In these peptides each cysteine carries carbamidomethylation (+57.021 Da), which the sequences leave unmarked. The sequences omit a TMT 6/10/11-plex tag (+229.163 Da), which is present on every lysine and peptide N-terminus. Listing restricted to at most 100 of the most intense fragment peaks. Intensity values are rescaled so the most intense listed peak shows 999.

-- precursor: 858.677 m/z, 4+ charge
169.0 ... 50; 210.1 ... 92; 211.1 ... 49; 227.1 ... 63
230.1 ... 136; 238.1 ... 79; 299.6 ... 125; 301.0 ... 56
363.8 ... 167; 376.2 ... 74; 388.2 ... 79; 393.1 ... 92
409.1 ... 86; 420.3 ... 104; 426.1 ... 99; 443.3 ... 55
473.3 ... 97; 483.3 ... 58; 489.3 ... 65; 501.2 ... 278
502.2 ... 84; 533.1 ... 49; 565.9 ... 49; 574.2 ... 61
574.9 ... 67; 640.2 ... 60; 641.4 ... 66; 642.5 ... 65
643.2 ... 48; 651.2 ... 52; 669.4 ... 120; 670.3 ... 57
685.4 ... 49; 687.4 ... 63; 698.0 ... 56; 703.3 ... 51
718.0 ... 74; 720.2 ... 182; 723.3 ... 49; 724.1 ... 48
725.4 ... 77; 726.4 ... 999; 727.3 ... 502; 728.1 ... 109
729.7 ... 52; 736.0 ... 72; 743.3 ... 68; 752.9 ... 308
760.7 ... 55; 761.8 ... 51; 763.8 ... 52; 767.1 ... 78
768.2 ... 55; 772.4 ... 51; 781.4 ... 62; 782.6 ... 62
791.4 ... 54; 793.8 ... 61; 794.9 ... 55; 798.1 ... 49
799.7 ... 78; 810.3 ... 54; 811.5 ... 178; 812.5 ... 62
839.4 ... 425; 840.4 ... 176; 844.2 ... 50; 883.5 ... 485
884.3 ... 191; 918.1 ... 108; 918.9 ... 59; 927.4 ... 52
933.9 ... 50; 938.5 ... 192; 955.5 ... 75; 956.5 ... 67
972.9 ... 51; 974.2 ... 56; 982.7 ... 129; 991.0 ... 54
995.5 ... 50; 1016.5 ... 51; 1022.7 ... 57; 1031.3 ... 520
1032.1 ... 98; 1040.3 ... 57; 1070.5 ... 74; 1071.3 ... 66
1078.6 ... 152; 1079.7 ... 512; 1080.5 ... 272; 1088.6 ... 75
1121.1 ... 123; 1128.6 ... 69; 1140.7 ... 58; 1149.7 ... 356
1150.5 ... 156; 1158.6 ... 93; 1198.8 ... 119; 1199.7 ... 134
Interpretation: ASLPAGLVGT(ph)PPES(ph)PSEPREDVLGFLPGPR
Confidence: 0.95
Other candidates: none close
Modified residues: phosphorylation on T10 and phosphorylation on S14 | Elemental formula: C144[13C]4H238N37[15N]O51P2 | From protein: Paralemmin-3 (PALM3, A6NDB9) | Protein positions: 142-171 | Stretches of unproven order: A1-S2, P11-S14, P15-R19, V22-L26, P27-R30
Peaks accounted for: 426.1 [y_4], 955.5 [y_9], 1070.5 [y_10], 1199.7 [y_11], 883.5 [y_16^2], 1128.6 [y_20^2], 752.9 [y_20^3], 388.2 [b_2], 501.2 [b_3], 299.6 [b_4^2], 669.4 [b_5], 726.4 [b_6], 839.4 [b_7], 938.5 [b_8], 995.5 [b_9], 409.1 [y_4-17], 725.4 [y_7-18], 918.1 [y_17-98^2], 982.7 [y_18-98^2], 1198.8 [y_22-98^2], 483.3 [b_3-18], 1078.6 [b_10-98], 473.3 [a_3], 811.5 [a_7], 1031.3 [y_18^2 or y_19-98^2], 1079.7 [y_20-98^2 or y_19^2], 502.2 [b_3 M+1], 670.3 [b_5 M+1], 727.3 [b_6 M+1], 840.4 [b_7 M+1]

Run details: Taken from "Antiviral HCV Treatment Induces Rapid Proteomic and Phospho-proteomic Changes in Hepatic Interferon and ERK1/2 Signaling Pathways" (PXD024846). Sampled organism(s): Homo sapiens. Mass spectrometer: Orbitrap Fusion. The fragment scans are low resolution (about ±0.5 m/z).